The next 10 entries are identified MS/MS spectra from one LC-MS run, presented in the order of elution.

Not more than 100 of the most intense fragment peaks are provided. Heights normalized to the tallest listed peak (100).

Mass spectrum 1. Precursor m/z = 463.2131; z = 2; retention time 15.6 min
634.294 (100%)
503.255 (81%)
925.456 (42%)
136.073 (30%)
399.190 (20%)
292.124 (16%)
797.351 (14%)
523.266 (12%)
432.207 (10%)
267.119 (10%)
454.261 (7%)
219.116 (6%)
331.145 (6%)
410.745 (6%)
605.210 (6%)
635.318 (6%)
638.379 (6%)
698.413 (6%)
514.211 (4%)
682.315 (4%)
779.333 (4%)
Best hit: GAYMAQER
Assignment confidence: good, 90%
Other possibilities: none found
Ions assigned: 136.07 imm(Y) | 292.12 b3 | 399.19 y6++ | 503.26 y4 | 634.29 y5 | 779.33 y6-H2O | 797.35 y6

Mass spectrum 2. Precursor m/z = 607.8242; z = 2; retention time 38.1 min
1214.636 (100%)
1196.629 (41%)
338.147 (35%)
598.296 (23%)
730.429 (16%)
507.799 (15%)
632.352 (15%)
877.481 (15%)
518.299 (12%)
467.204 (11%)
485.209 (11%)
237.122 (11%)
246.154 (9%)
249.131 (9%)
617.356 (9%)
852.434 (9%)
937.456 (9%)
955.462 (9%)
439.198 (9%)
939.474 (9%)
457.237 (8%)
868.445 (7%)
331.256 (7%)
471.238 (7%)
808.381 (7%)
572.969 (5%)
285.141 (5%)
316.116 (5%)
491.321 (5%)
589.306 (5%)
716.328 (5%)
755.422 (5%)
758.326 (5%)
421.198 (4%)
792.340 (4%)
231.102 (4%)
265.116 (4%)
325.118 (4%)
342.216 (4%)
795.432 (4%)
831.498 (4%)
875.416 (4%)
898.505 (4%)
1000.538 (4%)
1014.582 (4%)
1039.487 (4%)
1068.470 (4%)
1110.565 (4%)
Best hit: EAHFLVEELK
Assignment confidence: good, 90%
Other possibilities: none found
Ions assigned: 338.15 b3 | 467.20 b4-H2O | 485.21 b4 | 598.30 b5 | 617.36 y5 | 730.43 y6 | 937.46 b8-H2O | 955.46 b8 | 1214.64 p

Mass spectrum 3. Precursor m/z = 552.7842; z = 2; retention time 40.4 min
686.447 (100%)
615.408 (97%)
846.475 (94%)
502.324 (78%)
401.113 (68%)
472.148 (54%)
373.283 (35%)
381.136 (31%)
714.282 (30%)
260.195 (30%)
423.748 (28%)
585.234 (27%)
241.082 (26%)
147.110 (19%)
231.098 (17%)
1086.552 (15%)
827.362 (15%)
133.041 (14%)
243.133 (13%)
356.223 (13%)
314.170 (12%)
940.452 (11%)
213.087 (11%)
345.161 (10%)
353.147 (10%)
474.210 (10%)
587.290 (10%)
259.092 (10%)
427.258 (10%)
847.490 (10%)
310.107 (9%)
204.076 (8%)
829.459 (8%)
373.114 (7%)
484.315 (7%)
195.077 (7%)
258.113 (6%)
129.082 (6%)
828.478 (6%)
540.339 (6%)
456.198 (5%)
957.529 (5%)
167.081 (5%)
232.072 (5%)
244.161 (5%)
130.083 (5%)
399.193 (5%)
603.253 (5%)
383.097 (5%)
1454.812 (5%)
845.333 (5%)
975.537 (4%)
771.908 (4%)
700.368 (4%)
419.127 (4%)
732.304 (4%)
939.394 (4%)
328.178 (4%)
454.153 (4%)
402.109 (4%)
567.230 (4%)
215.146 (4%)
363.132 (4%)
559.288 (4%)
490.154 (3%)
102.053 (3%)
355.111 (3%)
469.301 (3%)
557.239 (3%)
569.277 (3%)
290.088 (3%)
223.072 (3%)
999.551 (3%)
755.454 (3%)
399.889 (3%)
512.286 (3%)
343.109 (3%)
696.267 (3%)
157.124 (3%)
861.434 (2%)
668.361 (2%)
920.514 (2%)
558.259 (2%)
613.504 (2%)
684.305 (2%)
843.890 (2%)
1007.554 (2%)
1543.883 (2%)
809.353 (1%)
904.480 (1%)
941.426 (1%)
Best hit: EEC[Carbamidomethyl]ALEIIK
Assignment confidence: firm, 99%
Other possibilities: none found
Ions assigned: 102.05 a1 | 147.11 y1 | 231.10 a2 | 241.08 b2-H2O | 243.13 internal-LE | 259.09 b2 | 260.20 y2 | 314.17 internal-ALE | 345.16 internal-C[Carbamidomethyl]AL | 373.28 y3 | 401.11 b3-H2O | 419.13 b3 | 423.75 y7++ | 427.26 internal-ALEI | 469.30 internal-LEII | 472.15 b4-H2O | 484.32 y4-H2O | 490.15 b4 | 502.32 y4 | 585.23 b5-H2O | 603.25 b5 | 615.41 y5 | 686.45 y6 | 714.28 b6-H2O | 827.36 b7-H2O | 828.48 y7-H2O | 829.46 y7-NH3 | 846.48 y7 | 940.45 b8-H2O | 975.54 y8

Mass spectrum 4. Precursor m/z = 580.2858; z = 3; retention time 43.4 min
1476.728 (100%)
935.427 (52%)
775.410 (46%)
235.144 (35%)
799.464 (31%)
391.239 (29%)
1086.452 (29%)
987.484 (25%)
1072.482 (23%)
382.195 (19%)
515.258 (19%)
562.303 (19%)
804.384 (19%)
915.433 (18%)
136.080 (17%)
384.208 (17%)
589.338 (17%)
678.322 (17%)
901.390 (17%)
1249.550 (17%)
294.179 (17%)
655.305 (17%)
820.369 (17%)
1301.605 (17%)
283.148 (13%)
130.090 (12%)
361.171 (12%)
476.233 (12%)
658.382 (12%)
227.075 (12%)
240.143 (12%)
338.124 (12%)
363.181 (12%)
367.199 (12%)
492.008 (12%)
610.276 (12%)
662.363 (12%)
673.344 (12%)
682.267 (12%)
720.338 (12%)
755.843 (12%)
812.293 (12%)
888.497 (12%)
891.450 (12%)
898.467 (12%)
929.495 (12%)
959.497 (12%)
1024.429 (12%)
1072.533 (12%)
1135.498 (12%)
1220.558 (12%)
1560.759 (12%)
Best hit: VYGTVFHMNQGNPFK
Assignment confidence: firm, 99%
Other possibilities: none found
Ions assigned: 235.14 a2 | 294.18 y2 | 391.24 y3 | 562.30 y5 | 610.28 y10++ | 804.38 y7 | 820.37 y14++ | 935.43 b8 | 1072.48 y9 | 1301.61 y11-NH3 | 1476.73 y13

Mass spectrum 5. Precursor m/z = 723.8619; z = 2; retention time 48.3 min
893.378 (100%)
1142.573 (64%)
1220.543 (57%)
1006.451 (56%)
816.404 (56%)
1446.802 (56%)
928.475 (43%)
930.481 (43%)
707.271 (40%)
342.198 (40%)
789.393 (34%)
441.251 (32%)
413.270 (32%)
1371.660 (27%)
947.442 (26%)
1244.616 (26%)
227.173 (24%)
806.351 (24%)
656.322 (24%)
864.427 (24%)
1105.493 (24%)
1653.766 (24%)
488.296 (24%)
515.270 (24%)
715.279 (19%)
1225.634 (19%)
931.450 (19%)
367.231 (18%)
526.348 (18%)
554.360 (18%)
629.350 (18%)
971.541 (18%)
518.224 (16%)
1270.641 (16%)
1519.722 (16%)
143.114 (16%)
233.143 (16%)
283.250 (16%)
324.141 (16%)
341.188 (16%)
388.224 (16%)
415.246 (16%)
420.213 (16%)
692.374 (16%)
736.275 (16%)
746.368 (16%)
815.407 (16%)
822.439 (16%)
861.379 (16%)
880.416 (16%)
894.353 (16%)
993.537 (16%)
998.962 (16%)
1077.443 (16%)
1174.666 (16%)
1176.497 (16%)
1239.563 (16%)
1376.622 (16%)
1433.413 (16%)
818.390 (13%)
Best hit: LLDVISVC[Carbamidomethyl]DC[Carbamidomethyl]PR
Assignment confidence: good, 90%
Other possibilities: none found
Ions assigned: 227.17 b2 | 342.20 b3 | 554.36 b5 | 707.27 y5 | 893.38 y7 | 1006.45 y8 | 1105.49 y9 | 1220.54 y10

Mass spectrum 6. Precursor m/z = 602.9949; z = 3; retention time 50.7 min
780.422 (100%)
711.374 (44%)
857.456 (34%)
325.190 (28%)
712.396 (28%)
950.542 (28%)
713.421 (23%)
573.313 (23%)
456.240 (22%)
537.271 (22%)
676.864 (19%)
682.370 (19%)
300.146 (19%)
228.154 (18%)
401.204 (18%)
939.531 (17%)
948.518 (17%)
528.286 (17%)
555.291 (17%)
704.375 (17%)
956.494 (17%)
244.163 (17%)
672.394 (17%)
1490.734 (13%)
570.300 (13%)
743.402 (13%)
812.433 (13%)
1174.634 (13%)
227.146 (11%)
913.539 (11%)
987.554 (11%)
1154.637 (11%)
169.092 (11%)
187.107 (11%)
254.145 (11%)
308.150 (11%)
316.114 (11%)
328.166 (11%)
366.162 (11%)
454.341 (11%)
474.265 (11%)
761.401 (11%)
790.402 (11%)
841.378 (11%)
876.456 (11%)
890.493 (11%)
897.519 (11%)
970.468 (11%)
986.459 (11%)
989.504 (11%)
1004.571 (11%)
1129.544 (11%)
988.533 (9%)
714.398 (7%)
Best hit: VAGNIPTGFVAPQVPDPK
Assignment confidence: good, 90%
Other possibilities: none found
Ions assigned: 244.16 y2 | 325.19 internal-NIP | 456.24 y4 | 676.86 y13++ | 780.42 y7 | 857.46 b9 | 950.54 y9 | 1154.64 y11

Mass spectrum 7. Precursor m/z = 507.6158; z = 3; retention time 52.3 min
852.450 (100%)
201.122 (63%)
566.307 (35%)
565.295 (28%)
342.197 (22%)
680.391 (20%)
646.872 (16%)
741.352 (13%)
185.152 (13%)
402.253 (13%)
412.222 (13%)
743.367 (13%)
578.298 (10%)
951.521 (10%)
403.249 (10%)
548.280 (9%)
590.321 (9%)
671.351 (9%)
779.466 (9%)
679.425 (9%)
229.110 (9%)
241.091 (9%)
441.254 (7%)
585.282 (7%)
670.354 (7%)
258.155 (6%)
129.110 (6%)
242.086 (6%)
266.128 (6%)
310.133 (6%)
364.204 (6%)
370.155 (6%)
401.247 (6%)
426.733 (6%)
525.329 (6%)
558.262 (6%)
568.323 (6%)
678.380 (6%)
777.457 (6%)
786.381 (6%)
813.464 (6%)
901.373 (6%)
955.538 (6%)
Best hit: DILDIVPTEIHQK
Assignment confidence: good, 90%
Other possibilities: none found
Ions assigned: 201.12 a2 | 342.20 b3 | 412.22 y3 | 426.73 y7++ | 590.32 y10++ | 646.87 y11++ | 852.45 y7 | 951.52 y8

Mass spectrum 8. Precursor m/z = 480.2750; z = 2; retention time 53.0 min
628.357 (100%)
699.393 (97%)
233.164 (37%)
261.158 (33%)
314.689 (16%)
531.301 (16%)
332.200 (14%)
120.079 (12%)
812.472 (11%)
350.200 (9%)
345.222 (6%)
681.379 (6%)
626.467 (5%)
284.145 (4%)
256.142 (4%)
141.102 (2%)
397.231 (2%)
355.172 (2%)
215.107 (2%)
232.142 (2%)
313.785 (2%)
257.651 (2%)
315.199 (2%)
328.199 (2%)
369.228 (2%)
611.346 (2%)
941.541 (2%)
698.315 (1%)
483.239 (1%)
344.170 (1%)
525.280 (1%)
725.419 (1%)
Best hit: FLAPWIGR
Assignment confidence: firm, 99%
Other possibilities: none found
Ions assigned: 120.08 imm(F) | 232.14 y2 | 233.16 a2 | 261.16 b2 | 328.20 y3-NH3 | 332.20 b3 | 345.22 y3 | 350.20 y6++ | 531.30 y4 | 628.36 y5 | 699.39 y6 | 812.47 y7

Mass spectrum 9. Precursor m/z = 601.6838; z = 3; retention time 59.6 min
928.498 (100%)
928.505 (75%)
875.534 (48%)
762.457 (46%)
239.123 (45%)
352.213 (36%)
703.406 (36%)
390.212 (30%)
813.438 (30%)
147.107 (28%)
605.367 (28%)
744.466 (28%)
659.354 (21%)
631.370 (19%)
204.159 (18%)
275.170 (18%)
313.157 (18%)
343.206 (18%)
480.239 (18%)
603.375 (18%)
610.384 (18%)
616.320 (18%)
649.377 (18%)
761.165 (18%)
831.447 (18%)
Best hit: THLPLSLLPQSLLDQK
Assignment confidence: good, 90%
Other possibilities: none found
Ions assigned: 275.17 y2 | 649.38 b6 | 703.41 y6 | 762.46 b7 | 813.44 y7-H2O | 831.45 y7 | 875.53 b8 | 928.51 y8

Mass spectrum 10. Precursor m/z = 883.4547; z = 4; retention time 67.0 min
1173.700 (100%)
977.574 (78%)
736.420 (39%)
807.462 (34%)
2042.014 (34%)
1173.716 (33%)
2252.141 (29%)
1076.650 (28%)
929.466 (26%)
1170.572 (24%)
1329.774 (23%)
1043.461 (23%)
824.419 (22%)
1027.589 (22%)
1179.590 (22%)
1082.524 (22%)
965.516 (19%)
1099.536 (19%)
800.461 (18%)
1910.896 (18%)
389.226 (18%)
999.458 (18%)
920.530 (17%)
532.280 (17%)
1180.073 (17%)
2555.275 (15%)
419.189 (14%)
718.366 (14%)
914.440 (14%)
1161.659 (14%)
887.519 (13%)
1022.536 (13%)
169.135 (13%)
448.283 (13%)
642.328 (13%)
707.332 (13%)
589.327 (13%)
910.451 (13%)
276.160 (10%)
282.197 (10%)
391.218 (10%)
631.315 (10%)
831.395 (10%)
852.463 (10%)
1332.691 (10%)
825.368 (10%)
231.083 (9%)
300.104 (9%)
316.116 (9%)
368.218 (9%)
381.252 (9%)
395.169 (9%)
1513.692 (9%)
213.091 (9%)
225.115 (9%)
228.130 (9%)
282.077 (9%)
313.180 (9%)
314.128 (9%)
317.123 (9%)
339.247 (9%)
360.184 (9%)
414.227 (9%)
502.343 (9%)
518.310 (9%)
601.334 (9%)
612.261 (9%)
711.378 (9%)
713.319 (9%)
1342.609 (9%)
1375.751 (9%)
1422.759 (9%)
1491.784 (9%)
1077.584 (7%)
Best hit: ESGYLHIQATKPDTVGC[Carbamidomethyl]ALNDSPVGLAAYILEK
Assignment confidence: good, 90%
Other possibilities: none found
Ions assigned: 276.16 y2 | 736.42 y6 | 807.46 y7 | 910.45 b8-H2O | 920.53 y8 | 929.47 b17++ | 977.57 y9 | 1076.65 y10 | 1082.52 b10-H2O | 1170.57 b22-H2O++ | 1173.70 y11 | 1375.75 y13 | 1422.76 y27++ | 1910.90 b18-H2O | 2042.01 b19

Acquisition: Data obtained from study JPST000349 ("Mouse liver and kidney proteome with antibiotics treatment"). The biological material was derived from Mus musculus. The protease here was trypsin. Instrument: TripleTOF 5600.